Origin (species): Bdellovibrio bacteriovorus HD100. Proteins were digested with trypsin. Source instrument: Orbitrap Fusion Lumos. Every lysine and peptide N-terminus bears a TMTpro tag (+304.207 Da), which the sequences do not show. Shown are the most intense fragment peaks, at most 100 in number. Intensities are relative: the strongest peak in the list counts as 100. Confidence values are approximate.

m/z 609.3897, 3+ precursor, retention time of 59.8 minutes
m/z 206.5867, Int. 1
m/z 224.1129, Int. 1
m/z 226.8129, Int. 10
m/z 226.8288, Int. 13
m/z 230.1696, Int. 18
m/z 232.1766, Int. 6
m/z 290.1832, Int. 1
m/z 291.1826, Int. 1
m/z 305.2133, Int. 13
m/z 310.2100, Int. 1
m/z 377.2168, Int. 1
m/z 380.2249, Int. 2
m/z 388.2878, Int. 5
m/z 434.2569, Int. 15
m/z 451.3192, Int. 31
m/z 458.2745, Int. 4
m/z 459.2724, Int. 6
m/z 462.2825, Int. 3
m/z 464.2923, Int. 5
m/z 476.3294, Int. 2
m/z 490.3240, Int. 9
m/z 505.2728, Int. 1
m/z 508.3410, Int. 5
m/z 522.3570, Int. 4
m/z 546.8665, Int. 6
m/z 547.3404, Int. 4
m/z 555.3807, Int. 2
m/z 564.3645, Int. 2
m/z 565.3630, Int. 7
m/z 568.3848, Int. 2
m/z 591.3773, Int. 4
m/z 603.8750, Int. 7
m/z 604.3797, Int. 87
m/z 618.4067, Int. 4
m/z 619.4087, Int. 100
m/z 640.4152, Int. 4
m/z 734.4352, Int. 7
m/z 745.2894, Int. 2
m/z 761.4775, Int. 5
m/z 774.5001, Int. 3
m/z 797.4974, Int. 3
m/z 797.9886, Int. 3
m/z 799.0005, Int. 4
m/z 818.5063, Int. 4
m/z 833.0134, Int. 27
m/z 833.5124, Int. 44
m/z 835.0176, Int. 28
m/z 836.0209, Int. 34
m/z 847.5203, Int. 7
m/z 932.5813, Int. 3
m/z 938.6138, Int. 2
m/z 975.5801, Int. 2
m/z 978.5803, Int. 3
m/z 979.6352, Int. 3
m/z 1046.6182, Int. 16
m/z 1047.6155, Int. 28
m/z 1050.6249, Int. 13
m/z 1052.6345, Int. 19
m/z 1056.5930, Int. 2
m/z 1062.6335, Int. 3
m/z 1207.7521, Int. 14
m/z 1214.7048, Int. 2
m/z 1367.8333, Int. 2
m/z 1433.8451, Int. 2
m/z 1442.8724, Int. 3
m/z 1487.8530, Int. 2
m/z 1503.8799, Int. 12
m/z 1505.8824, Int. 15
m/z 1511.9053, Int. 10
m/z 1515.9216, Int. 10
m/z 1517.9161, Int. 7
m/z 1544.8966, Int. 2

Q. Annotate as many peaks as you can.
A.
305.2133 → whole tag
310.2100 → y3^2+
434.2569 → b1
451.3192 → y1
490.3240 → b3^2+
522.3570 → y2
546.8665 → b4^2+
547.3404 → b2
604.3797 → b5^2+
619.4087 → y3
640.4152 → y6^2+
734.4352 → y4
774.5001 → internal LKLD
847.5203 → y5
979.6352 → b3
1207.7521 → b5

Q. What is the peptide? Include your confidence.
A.
1. ELKLDPAK (confidence 99%)

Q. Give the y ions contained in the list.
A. y1, y2, y3, y4, y5 and y6.